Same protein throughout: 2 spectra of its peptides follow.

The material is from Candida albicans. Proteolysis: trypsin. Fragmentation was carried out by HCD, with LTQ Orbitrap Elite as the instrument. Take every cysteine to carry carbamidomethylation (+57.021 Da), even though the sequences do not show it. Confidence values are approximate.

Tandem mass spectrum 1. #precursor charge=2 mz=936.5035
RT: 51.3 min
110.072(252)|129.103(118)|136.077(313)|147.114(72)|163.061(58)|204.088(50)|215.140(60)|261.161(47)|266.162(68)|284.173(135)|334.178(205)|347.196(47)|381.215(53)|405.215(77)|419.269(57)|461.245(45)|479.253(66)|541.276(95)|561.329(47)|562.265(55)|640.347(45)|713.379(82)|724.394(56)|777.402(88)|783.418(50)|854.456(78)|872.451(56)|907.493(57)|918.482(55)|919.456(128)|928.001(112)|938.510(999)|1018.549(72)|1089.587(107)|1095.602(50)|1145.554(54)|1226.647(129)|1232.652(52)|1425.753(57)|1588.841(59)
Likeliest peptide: IGYIAQHALQHVEQHK (99%)
Peak identities:
ion	m/z
imm(H)	110.072
y1-H2O	129.103
imm(Y)	136.077
y1	147.114
y2-H2O	266.162
y2	284.173
b3	334.178
int(GYIA)	405.215
y4	541.276
y5	640.347
y12^2	713.379
y6	777.402
b7	783.418
b8	854.456
precursor-NH3^2	928.001
y8	1018.549
y9	1089.587
b10	1095.602
y10	1226.647
b11	1232.652
y12	1425.753
b14	1588.841

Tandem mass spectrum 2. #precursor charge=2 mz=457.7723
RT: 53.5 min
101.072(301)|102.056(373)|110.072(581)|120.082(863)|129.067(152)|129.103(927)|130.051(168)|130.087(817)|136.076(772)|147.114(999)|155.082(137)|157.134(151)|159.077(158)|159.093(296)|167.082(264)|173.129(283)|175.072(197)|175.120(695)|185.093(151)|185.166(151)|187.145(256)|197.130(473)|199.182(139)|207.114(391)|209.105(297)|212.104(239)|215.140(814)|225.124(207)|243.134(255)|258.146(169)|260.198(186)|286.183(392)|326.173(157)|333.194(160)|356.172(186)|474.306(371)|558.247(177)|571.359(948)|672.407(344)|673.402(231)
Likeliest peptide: ELTPSVIR (99%)
Peak identities:
ion	m/z
a1	102.056
y1	175.120
a2	215.140
b2-H2O	225.124
b2	243.134
y5^2	286.183
b3-H2O	326.173
y4	474.306
y5	571.359
y6	672.407

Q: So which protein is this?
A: Elf1p (ELF1, A0A1D8PTY4).

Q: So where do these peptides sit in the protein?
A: IGYIAQHALQHVEQHK (873-888), ELTPSVIR (1000-1007).

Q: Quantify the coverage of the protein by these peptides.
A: Coverage = 24/1195 residues = 2%.